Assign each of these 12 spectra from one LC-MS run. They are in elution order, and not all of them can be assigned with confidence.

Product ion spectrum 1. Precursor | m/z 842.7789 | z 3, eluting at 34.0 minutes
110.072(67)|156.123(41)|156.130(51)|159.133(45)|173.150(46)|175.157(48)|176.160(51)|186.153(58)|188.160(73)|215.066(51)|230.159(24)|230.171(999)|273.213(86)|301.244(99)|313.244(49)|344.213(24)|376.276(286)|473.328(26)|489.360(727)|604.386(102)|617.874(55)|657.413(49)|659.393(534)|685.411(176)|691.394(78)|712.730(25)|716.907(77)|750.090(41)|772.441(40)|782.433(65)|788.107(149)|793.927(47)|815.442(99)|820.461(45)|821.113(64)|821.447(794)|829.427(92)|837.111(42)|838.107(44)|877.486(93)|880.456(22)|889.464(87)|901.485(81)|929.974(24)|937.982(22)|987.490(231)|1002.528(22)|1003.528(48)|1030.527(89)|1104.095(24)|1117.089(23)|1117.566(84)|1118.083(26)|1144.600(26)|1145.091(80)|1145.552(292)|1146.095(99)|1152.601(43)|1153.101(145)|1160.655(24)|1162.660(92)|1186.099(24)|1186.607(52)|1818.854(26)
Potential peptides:
* [TMT6plex]-NLK[Succinyl]SEEDM[Oxidation]K[TMT6plex]GSEDLK[TMT6plex], 90%
Ions assigned:
m/z 230.171: cleaved tag
m/z 344.213: b(1)
m/z 376.276: y(1)
m/z 489.360: y(2)
m/z 604.386: y(3)
m/z 617.874: y(7)^2
m/z 657.413: a(3)
m/z 659.393: y(8)-CH4SO^2
m/z 685.411: b(3)
m/z 691.394: y(8)^2
m/z 772.441: b(4)
m/z 820.461: y(5)
m/z 821.447: precursor-CH4SO^3
m/z 837.111: precursor-NH3^3
m/z 877.486: y(6)
m/z 901.485: b(5)
m/z 1002.528: a(6)
m/z 1030.527: b(6)
m/z 1117.566: a(7)
m/z 1145.552: b(7)

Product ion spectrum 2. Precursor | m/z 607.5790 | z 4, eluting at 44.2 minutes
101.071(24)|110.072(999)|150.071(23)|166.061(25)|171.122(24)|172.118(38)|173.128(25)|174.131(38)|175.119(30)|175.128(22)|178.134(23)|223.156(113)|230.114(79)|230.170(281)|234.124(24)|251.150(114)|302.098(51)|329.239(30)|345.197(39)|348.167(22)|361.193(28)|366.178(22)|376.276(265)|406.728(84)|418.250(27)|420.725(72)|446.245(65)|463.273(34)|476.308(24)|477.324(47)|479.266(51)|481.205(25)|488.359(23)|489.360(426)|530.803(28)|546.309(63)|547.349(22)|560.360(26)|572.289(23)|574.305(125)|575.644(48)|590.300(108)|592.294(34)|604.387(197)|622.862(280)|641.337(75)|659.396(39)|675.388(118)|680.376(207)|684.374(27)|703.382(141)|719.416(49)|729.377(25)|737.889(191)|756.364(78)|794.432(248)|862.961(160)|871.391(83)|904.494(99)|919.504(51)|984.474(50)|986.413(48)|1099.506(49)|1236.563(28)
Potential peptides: unassigned

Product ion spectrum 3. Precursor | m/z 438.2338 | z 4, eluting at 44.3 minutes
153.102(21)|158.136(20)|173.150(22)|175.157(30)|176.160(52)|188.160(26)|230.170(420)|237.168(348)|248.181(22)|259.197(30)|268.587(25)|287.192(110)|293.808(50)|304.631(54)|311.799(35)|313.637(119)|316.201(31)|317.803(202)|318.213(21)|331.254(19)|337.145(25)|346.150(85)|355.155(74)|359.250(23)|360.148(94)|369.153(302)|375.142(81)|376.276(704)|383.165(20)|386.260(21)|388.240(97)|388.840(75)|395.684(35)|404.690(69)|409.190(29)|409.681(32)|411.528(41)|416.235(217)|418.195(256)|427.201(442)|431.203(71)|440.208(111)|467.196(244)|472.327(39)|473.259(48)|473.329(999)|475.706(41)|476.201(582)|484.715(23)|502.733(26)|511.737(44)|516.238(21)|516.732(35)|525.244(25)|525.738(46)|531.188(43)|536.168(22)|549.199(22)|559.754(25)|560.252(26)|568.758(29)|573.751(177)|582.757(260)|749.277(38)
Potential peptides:
* [TMT6plex]-GEGPEVDVNLPK[TMT6plex] and a calcium ion in place of two protons (+37.947 Da), position not fixed by the fragments, 40%
* other, 60%
Ions assigned:
m/z 230.170: cleaved tag
m/z 237.168: y(2)^2
m/z 259.197: a(1)
m/z 287.192: b(1)
m/z 359.250: y(1)-NH3
m/z 376.276: y(1)
m/z 388.240: a(2)
m/z 416.235: b(2)
m/z 473.259: b(3)
m/z 473.329: y(2)

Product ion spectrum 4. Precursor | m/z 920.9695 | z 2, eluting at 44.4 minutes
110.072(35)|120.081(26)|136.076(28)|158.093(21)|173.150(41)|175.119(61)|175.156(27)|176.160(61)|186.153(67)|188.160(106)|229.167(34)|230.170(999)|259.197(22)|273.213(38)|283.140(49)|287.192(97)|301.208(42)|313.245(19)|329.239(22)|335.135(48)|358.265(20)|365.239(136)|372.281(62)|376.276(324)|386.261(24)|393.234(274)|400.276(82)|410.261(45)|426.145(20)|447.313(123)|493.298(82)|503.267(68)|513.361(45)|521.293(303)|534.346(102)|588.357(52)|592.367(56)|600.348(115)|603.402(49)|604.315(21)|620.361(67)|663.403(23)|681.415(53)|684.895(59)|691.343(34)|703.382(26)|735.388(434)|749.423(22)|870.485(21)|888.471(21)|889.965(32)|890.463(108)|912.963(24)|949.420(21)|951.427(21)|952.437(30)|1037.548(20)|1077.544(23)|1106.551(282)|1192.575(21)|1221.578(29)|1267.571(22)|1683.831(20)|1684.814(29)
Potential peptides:
* [TMT6plex]-YQVDPD[Dehydrated]AC[Carbamidomethyl]FSAK[TMT6plex], 85%
* other, 15%
Ions assigned:
m/z 120.081: imm(F)
m/z 136.076: imm(Y)
m/z 230.170: cleaved tag
m/z 358.265: y(1)-H2O
m/z 365.239: a(1)
m/z 376.276: y(1)
m/z 393.234: b(1)
m/z 426.145: internal-PD[Dehydrated]AC[Carbamidomethyl]
m/z 447.313: y(2)
m/z 493.298: a(2)
m/z 521.293: b(2)
m/z 534.346: y(3)
m/z 592.367: a(3)
m/z 620.361: b(3)
m/z 663.403: y(4)-H2O
m/z 681.415: y(4)
m/z 735.388: b(4)
m/z 1106.551: y(8)
m/z 1221.578: y(9)

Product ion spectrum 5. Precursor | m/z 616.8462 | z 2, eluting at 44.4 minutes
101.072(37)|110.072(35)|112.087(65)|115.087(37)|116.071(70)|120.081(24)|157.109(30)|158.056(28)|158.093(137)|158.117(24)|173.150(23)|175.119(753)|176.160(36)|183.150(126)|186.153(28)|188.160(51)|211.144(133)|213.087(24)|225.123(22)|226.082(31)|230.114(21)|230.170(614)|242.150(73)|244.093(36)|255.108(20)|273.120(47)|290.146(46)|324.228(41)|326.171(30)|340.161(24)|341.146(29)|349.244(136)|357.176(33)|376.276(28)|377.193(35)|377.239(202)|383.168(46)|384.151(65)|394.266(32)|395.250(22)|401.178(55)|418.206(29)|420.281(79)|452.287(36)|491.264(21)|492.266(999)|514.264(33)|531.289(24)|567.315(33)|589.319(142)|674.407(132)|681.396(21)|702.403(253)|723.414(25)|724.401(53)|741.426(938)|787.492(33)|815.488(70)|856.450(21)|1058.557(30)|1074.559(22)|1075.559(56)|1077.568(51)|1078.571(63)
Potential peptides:
* [TMT6plex]-FDPIIQDR, 99%
Ions assigned:
m/z 101.072: imm(Q)
m/z 112.087: imm(R-NH3)
m/z 120.081: imm(F)
m/z 157.109: y(1)-H2O
m/z 158.093: y(1)-NH3
m/z 175.119: y(1)
m/z 183.150: internal-PI-CO
m/z 211.144: internal-PI
m/z 213.087: internal-DP
m/z 230.170: cleaved tag
m/z 242.150: internal-IQ
m/z 244.093: internal-QD
m/z 273.120: y(2)-NH3
m/z 290.146: y(2)
m/z 324.228: internal-PII
m/z 326.171: internal-DPI
m/z 349.244: a(1)
m/z 357.176: internal-IQD
m/z 377.239: b(1)
m/z 401.178: y(3)-NH3
m/z 418.206: y(3)
m/z 452.287: internal-PIIQ
m/z 492.266: b(2)
m/z 514.264: y(4)-NH3
m/z 531.289: y(4)
m/z 567.315: internal-PIIQD
m/z 589.319: b(3)
m/z 674.407: a(4)
m/z 702.403: b(4)
m/z 723.414: y(6)-H2O
m/z 724.401: y(6)-NH3
m/z 741.426: y(6)
m/z 787.492: a(5)
m/z 815.488: b(5)
m/z 856.450: y(7)

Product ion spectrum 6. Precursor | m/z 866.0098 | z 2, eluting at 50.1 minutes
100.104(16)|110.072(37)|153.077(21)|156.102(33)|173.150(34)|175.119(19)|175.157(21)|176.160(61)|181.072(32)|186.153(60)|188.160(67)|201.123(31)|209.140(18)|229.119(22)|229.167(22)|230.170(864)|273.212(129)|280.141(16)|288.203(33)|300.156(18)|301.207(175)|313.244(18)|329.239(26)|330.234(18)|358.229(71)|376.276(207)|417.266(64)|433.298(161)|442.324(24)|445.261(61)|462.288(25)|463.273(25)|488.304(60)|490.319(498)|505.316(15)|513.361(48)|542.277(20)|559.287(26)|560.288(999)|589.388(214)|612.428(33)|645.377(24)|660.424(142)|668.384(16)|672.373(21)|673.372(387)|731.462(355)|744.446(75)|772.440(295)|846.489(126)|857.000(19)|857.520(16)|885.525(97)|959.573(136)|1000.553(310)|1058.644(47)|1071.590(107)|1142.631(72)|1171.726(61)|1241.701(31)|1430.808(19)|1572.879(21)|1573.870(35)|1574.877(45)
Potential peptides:
* [TMT6plex]-AGSDLVLDAAVGGK[TMT6plex], 99%
Ions assigned:
m/z 201.123: internal-DL-CO
m/z 229.119: internal-DL
m/z 230.170: cleaved tag
m/z 273.212: a(1)
m/z 300.156: internal-LDA
m/z 301.207: b(1)
m/z 330.234: a(2)
m/z 358.229: b(2)
m/z 376.276: y(1)
m/z 417.266: a(3)
m/z 433.298: y(2)
m/z 445.261: b(3)
m/z 490.319: y(3)
m/z 542.277: b(4)-H2O
m/z 560.288: b(4)
m/z 589.388: y(4)
m/z 645.377: a(5)
m/z 660.424: y(5)
m/z 673.372: b(5)
m/z 731.462: y(6)
m/z 744.446: a(6)
m/z 772.440: b(6)
m/z 846.489: y(7)
m/z 857.000: precursor-H2O^2
m/z 885.525: b(7)
m/z 959.573: y(8)
m/z 1000.553: b(8)
m/z 1058.644: y(9)
m/z 1071.590: b(9)
m/z 1142.631: b(10)
m/z 1171.726: y(10)
m/z 1241.701: b(11)
m/z 1430.808: y(13)

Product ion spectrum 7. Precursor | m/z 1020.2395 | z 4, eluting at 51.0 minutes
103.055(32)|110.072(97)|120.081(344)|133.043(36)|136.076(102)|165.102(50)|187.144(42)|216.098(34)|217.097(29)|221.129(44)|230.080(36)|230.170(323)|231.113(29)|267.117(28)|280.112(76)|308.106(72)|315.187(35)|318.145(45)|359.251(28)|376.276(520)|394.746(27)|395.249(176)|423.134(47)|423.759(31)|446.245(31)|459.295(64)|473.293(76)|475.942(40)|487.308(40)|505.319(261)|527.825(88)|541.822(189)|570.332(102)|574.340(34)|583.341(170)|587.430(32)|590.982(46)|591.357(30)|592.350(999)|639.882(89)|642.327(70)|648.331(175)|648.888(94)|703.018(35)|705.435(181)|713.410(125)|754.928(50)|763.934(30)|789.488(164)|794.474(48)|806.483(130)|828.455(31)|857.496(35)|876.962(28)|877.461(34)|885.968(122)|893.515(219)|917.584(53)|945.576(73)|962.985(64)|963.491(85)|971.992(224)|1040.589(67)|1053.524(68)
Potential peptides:
* [TMT6plex]-K[TMT6plex]SDGVHTIETEDGDYM[Oxidation]FC[Carbamidomethyl]FDNTFSTISEK[TMT6plex] isolated at M+1, 85%
* [TMT6plex]-K[TMT6plex]SDGVHTIETEDGDYM[Oxidation]FC[Carbamidomethyl]FDN[Deamidated]TFSTISEK[TMT6plex], 10%
Either deamidation, or the instrument picked a heavier isotope.
Ions assigned, taking the likeliest candidate:
m/z 110.072: imm(H)
m/z 120.081: imm(F)
m/z 133.043: imm(C(cam))
m/z 136.076: imm(Y)
m/z 216.098: internal-NT
m/z 230.170: cleaved tag
m/z 280.112: internal-FC[Carbamidomethyl]-CO
m/z 308.106: internal-FC[Carbamidomethyl]
m/z 359.251: y(1)-NH3
m/z 376.276: y(1)
m/z 395.249: b(3)^2
m/z 423.134: internal-C[Carbamidomethyl]FD
m/z 423.759: b(4)^2
m/z 473.293: b(5)^2
m/z 475.942: b(9)^3
m/z 487.308: y(2)-H2O
m/z 505.319: y(2)
m/z 541.822: b(6)^2
m/z 574.340: y(3)-H2O
m/z 583.341: b(7)-H2O^2
m/z 587.430: b(1)
m/z 590.982: b(12)^3
m/z 592.350: y(3)
m/z 639.882: b(8)-H2O^2
m/z 648.331: b(14)^3
m/z 648.888: b(8)^2
m/z 705.435: y(4)
m/z 713.410: b(9)^2
m/z 754.928: b(10)-H2O^2
m/z 763.934: b(10)^2
m/z 789.488: b(3)
m/z 806.483: y(5)
m/z 828.455: b(11)^2
m/z 876.962: b(12)-H2O^2
m/z 877.461: b(12)-NH3^2
m/z 885.968: b(12)^2
m/z 893.515: y(6)
m/z 917.584: a(5)
m/z 945.576: b(5)
m/z 962.985: b(14)-H2O^2
m/z 963.491: b(14)-H2O^2 13C
m/z 971.992: b(14)^2
m/z 1040.589: y(7)
m/z 1053.524: b(15)^2

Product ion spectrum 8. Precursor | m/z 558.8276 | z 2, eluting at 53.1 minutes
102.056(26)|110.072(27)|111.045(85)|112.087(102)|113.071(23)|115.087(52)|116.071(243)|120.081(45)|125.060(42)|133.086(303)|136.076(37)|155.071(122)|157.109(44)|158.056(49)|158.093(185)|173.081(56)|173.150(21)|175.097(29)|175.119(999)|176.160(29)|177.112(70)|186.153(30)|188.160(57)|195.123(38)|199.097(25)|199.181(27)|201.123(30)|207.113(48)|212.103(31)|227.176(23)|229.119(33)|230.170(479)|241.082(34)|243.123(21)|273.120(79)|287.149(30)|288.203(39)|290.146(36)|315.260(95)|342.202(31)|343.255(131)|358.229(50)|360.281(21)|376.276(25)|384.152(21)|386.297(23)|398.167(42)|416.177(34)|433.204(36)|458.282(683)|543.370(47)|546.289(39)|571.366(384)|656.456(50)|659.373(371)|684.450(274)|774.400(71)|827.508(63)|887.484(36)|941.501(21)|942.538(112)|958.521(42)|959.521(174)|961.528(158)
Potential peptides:
* [TMT6plex]-LDLLE[Methyl]DR, 90%
Ions assigned:
m/z 112.087: imm(R-NH3)
m/z 157.109: y(1)-H2O
m/z 158.093: y(1)-NH3
m/z 175.119: y(1)
m/z 199.181: internal-LL-CO
m/z 201.123: internal-DL-CO
m/z 227.176: internal-LL
m/z 229.119: internal-DL
m/z 230.170: cleaved tag
m/z 273.120: y(2)-NH3
m/z 290.146: y(2)
m/z 315.260: a(1)
m/z 342.202: internal-DLL
m/z 343.255: b(1)
m/z 416.177: y(3)-NH3
m/z 433.204: y(3)
m/z 458.282: b(2)
m/z 543.370: a(3)
m/z 546.289: y(4)
m/z 571.366: b(3)
m/z 656.456: a(4)
m/z 659.373: y(5)
m/z 684.450: b(4)
m/z 774.400: y(6)
m/z 827.508: b(5)
m/z 942.538: b(6)

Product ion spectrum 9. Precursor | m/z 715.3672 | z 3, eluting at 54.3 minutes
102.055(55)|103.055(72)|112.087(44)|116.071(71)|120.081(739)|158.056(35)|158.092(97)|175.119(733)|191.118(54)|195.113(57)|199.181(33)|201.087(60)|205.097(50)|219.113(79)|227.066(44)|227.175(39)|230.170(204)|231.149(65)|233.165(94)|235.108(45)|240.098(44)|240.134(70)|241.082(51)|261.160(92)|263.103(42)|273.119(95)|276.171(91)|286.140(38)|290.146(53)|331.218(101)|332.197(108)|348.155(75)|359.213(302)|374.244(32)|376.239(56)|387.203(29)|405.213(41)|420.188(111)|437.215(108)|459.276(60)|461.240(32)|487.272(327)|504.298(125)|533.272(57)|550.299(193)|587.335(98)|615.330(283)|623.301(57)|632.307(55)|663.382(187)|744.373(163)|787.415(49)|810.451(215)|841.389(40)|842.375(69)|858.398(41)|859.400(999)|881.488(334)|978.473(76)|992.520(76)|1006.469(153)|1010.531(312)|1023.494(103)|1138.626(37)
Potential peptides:
* EQQEDFK[TMT6plex]EAFLLFDR, 99%
Ions assigned:
m/z 102.055: a(1)
m/z 112.087: imm(R-NH3)
m/z 120.081: imm(F)
m/z 158.092: y(1)-NH3
m/z 175.119: y(1)
m/z 199.181: internal-LL-CO
m/z 201.087: internal-EA
m/z 219.113: y(3)^2
m/z 227.175: internal-LL
m/z 230.170: cleaved tag
m/z 233.165: internal-FL-CO
m/z 235.108: internal-DF-CO
m/z 240.098: b(2)-H2O
m/z 241.082: b(2)-NH3
m/z 261.160: internal-FL
m/z 263.103: internal-DF
m/z 273.119: y(2)-NH3
m/z 290.146: y(2)
m/z 332.197: y(5)^2
m/z 348.155: internal-EAF
m/z 374.244: internal-FLL
m/z 420.188: y(3)-NH3
m/z 437.215: y(3)
m/z 461.240: internal-EAFL
m/z 533.272: y(4)-NH3
m/z 550.299: y(4)
m/z 623.301: b(8)-H2O^2
m/z 632.307: b(8)^2
m/z 663.382: y(5)
m/z 810.451: y(6)
m/z 881.488: y(7)
m/z 992.520: y(8)-H2O
m/z 1010.531: y(8)

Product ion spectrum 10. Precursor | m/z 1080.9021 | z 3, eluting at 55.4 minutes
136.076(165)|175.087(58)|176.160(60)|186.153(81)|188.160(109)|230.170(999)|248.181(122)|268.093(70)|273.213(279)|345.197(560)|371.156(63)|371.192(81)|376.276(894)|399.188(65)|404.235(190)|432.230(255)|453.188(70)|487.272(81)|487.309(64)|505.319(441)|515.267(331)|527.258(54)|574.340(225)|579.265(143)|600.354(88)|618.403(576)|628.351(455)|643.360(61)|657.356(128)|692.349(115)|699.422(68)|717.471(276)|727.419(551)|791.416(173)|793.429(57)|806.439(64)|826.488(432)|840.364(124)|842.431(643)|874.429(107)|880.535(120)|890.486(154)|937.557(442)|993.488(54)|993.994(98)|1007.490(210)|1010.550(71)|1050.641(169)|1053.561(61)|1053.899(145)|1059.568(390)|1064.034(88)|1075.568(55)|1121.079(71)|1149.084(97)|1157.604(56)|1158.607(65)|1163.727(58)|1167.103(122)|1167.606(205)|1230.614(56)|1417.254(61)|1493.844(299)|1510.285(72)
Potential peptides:
* [TMT6plex]-DSM[Oxidation]IVVW[Oxidation]ERPASDGGSEILGYVLEK[TMT6plex], 65%
* other, 35%
Ions assigned:
m/z 136.076: imm(Y)
m/z 230.170: cleaved tag
m/z 345.197: b(1)
m/z 371.156: internal-PASD
m/z 376.276: y(1)
m/z 404.235: a(2)
m/z 432.230: b(2)
m/z 487.309: y(2)-H2O
m/z 505.319: y(2)
m/z 515.267: b(3)-CH4SO
m/z 579.265: b(3)
m/z 618.403: y(3)
m/z 628.351: b(4)-CH4SO
m/z 692.349: b(4)
m/z 717.471: y(4)
m/z 727.419: b(5)-CH4SO
m/z 791.416: b(5)
m/z 826.488: b(6)-CH4SO
m/z 874.429: b(13)^2
m/z 880.535: y(5)
m/z 890.486: b(6)
m/z 937.557: y(6)
m/z 1010.550: y(17)^2
m/z 1050.641: y(7)
m/z 1059.568: precursor-CH4SO^3
m/z 1157.604: b(8)-CH4SO
m/z 1158.607: b(8)-CH4SO 13C
m/z 1163.727: y(8)
m/z 1167.103: y(19)-H2O^2
m/z 1167.606: y(19)-NH3^2
m/z 1493.844: y(12)

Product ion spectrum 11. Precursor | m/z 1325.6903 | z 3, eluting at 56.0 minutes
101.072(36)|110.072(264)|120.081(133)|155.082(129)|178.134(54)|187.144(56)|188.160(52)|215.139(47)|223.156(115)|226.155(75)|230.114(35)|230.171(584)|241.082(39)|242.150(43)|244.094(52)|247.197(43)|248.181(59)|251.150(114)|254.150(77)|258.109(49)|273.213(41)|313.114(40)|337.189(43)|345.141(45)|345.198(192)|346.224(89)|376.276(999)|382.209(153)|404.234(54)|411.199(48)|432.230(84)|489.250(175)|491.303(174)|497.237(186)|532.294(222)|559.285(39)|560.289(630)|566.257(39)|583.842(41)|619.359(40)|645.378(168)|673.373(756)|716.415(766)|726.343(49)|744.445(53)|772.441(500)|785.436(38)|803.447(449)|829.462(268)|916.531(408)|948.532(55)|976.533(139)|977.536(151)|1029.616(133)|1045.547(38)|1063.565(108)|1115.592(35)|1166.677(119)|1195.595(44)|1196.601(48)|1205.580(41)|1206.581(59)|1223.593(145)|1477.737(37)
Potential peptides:
* [TMT6plex]-DSGALVGFSC[Carbamidomethyl]PGVQDSAALTIQESSVHILSPQDK[TMT6plex] isolated at M+3, 98%
Ions assigned:
m/z 101.072: imm(Q)
m/z 110.072: imm(H)
m/z 120.081: imm(F)
m/z 155.082: internal-PG
m/z 187.144: internal-LT-CO
m/z 215.139: internal-LT
m/z 223.156: internal-HI-CO
m/z 230.114: internal-SAA
m/z 230.171: cleaved tag
m/z 242.150: internal-IQ
m/z 244.094: internal-QD
m/z 251.150: internal-HI
m/z 254.150: internal-PGV
m/z 258.109: internal-QE
m/z 345.141: internal-QES
m/z 345.198: b(1)
m/z 376.276: y(1)
m/z 382.209: internal-PGVQ
m/z 404.234: a(2)
m/z 411.199: internal-SSVH
m/z 432.230: b(2)
m/z 489.250: b(3)
m/z 491.303: y(2)
m/z 497.237: internal-PGVQD
m/z 532.294: a(4)
m/z 560.289: b(4)
m/z 583.842: y(8)^2
m/z 619.359: y(3)
m/z 645.378: a(5)
m/z 673.373: b(5)
m/z 716.415: y(4)
m/z 744.445: a(6)
m/z 772.441: b(6)
m/z 785.436: y(5)-H2O
m/z 803.447: y(5)
m/z 829.462: b(7)
m/z 916.531: y(6)
m/z 948.532: a(8)
m/z 976.533: b(8)
m/z 977.536: b(8) 13C
m/z 1029.616: y(7)
m/z 1045.547: b(9)-H2O
m/z 1063.565: b(9)
m/z 1166.677: y(8)
m/z 1195.595: a(10)
m/z 1196.601: a(10) 13C
m/z 1205.580: b(10)-H2O
m/z 1206.581: b(10)-H2O 13C
m/z 1223.593: b(10)

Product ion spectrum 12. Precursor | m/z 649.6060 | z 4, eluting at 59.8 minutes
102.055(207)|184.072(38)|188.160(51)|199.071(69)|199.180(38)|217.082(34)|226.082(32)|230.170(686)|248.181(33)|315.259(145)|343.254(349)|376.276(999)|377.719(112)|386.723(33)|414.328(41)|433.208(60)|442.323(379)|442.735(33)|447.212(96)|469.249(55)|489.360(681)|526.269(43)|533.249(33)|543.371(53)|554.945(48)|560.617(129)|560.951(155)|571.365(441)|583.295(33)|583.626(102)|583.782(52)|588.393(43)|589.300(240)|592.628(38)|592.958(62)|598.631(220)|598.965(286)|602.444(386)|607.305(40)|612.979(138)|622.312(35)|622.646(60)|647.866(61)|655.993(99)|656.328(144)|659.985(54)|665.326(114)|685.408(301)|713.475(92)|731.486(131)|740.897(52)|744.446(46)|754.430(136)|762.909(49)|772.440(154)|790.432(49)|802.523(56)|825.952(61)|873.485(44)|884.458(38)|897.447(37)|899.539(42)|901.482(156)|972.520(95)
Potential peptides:
* [TMT6plex]-IVENSEAVTEILNNAELLK[TMT6plex] with a calcium ion in place of two protons (+37.947 Da); the site is not settled, 90%
Ions assigned:
m/z 102.055: imm(E)
m/z 199.071: internal-SE-H2O
m/z 217.082: internal-SE
m/z 230.170: cleaved tag
m/z 315.259: a(1)
m/z 343.254: b(1)
m/z 376.276: y(1)
m/z 414.328: a(2)
m/z 442.323: b(2)
m/z 489.360: y(2)
m/z 543.371: a(3)
m/z 571.365: b(3)
m/z 602.444: y(3)
m/z 685.408: b(4)
m/z 713.475: y(4)-H2O
m/z 731.486: y(4)
m/z 744.446: a(5)
m/z 754.430: b(5)-H2O
m/z 762.909: y(11)^2
m/z 772.440: b(5)
m/z 802.523: y(5)
m/z 873.485: a(6)
m/z 884.458: b(6)-NH3
m/z 899.539: y(6)-NH3
m/z 901.482: b(6)
m/z 972.520: b(7)

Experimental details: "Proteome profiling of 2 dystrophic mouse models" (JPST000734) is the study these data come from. The sample analysed here came from Mus musculus. Muscle cryosections lysed in SDS, filter-aided digestion with trypsin, TMT10plex labelling, IPG-IEF pH 3.7-4.9 peptide fractionation; nanoLC C18 with DMSO/formic acid gradient, Q Exactive data-dependent top-5 HCD. Sample details: strain: C57BL/6 background; material: tibialis anterior muscle; health: mixed: healthy and Duchenne muscular dystrophy models; multiplexed genotypes: wild type, mdx, mdx52 (3 mice each); fraction: IEF fraction 25. The peptides come from proteins digested with trypsin. Spectra from Q Exactive, fragmentation method HCD.